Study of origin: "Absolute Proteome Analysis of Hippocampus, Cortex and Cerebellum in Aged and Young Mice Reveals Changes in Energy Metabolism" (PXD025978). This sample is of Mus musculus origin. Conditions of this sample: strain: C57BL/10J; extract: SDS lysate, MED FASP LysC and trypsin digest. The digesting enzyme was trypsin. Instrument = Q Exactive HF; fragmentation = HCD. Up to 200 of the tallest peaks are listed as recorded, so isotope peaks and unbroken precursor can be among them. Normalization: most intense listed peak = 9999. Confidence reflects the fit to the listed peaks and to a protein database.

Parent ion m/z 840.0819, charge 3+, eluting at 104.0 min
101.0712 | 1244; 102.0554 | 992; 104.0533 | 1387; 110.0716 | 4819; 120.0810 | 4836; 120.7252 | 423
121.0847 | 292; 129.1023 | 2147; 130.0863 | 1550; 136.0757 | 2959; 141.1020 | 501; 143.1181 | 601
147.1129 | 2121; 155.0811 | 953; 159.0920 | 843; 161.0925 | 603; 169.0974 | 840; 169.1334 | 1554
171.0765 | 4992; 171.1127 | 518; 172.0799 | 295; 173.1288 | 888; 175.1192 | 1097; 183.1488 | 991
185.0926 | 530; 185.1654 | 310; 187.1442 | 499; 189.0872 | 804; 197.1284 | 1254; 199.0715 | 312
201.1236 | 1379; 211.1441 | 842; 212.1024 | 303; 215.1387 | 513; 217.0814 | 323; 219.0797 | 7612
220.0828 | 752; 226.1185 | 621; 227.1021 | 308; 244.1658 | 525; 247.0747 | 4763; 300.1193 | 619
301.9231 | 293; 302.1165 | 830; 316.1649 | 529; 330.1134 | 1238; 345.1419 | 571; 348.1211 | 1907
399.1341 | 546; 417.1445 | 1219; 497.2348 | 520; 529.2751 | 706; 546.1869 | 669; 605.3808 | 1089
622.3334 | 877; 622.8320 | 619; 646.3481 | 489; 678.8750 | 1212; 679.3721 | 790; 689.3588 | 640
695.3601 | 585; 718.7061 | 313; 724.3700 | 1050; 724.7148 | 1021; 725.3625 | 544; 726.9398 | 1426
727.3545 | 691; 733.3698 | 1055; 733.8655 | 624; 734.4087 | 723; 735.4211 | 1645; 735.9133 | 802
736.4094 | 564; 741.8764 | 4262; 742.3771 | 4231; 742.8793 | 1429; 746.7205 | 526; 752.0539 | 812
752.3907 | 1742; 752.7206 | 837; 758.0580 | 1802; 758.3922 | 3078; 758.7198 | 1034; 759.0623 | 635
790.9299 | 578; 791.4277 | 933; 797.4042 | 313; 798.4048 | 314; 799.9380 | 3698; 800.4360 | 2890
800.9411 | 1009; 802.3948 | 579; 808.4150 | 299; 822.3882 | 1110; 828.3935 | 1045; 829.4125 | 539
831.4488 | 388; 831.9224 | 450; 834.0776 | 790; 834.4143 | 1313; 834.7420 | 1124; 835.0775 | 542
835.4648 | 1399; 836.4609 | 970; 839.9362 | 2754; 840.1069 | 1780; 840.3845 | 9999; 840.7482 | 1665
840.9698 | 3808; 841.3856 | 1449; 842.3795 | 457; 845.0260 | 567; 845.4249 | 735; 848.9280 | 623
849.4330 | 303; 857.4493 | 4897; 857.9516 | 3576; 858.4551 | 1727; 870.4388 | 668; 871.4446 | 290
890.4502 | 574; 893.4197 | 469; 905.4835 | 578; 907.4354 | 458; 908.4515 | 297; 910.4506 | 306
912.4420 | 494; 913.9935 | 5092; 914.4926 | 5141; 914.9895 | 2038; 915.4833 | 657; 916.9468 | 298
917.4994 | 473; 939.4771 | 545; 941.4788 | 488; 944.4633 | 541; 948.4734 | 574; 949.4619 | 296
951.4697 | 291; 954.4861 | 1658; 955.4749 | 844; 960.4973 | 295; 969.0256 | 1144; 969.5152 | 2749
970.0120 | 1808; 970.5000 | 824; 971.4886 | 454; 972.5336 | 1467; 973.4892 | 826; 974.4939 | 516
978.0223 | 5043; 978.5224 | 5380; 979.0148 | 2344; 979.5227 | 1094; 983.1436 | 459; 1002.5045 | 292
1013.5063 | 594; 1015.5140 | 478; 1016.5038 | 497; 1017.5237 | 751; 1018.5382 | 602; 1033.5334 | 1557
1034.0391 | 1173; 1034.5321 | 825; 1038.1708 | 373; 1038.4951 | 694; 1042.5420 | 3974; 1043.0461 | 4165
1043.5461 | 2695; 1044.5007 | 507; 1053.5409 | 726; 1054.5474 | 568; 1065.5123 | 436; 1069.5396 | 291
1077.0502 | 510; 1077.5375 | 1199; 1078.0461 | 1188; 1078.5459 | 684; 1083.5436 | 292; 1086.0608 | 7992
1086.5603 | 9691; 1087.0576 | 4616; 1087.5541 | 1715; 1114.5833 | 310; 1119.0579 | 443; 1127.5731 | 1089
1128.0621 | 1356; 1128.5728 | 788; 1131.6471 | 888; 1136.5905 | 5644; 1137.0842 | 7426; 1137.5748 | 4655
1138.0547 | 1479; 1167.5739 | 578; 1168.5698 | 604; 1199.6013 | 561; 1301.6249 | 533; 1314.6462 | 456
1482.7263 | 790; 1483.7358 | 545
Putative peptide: DMTSEQLDEILRDHTEIVFAR
Confidence: confident
Monoisotopic mass: 2517.2170 Da
Share of listed intensity explained: 58%
Bond coverage: 14 of 20
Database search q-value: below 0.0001
From protein: Sodium/potassium-transporting ATPase subunit alpha-2 (Atp1a2, Q6PIE5)
Precursor neutral mass: 2517.224 Da
Marked peaks: 101.0712 = Imm-Q, 102.0554 = Imm-E, 104.0533 = Imm-M, 110.0716 = Imm-H, 120.0810 = Imm-F, 121.0847 = Imm-F isotope, 161.0925 = int(TS-CO), 171.0765 = int(TS-H2O), 172.0799 = int(TS-H2O) isotope, 175.1192 = y1, 189.0872 = int(TS), 199.0715 = int(SE-H2O), 217.0814 = int(SE), 219.0797 = a2, 220.0828 = a2 isotope, 247.0747 = b2, 330.1134 = b3-H2O, 345.1419 = int(SEQ), 348.1211 = b3, 417.1445 = b4-H2O, 546.1869 = b5-H2O, 605.3808 = y5, 622.3334 = y10^2, 622.8320 = y10^2 isotope, 678.8750 = y11^2, 679.3721 = y11^2 isotope, 735.4211 = y12^2, 758.0580 = y19^3, 758.3922 = y19^3 isotope, 758.7198 = y19^3 2nd isotope, 790.9299 = y13-H2O^2, 791.4277 = y13-NH3^2, 799.9380 = y13^2, 800.4360 = y13^2 isotope, 800.9411 = y13^2 2nd isotope, 834.0776 = prec-H2O^3, 834.4143 = prec-H2O^3 isotope, 834.7420 = prec-H2O^3 2nd isotope, 835.0775 = prec-H2O^3 3rd isotope, 835.4648 = y7, 836.4609 = y7 isotope, 848.9280 = y14-NH3^2, 849.4330 = y14-NH3^2 isotope, 857.4493 = y14^2, 857.9516 = y14^2 isotope, 858.4551 = y14^2 2nd isotope, 905.4835 = y15-NH3^2, 913.9935 = y15^2, 914.4926 = y15^2 isotope, 914.9895 = y15^2 2nd isotope, 915.4833 = y15^2 3rd isotope, 969.0256 = y16-H2O^2, 969.5152 = y16-NH3^2, 970.0120 = y16-NH3^2 isotope, 972.5336 = y8, 978.0223 = y16^2, 978.5224 = y16^2 isotope, 1033.5334 = y17-H2O^2, 1034.0391 = y17-H2O^2 isotope, 1034.5321 = y17-H2O^2 2nd isotope, 1042.5420 = y17^2, 1043.0461 = y17^2 isotope, 1043.5461 = y17^2 2nd isotope, 1069.5396 = y9-H2O, 1077.0502 = y18-H2O^2, 1077.5375 = y18-NH3^2, 1078.0461 = y18-NH3^2 isotope, 1078.5459 = y18-NH3^2 2nd isotope, 1086.0608 = y18^2, 1086.5603 = y18^2 isotope, 1087.0576 = y18^2 2nd isotope, 1087.5541 = y18^2 3rd isotope, 1127.5731 = y19-H2O^2, 1136.5905 = y19^2, 1137.0842 = y19^2 isotope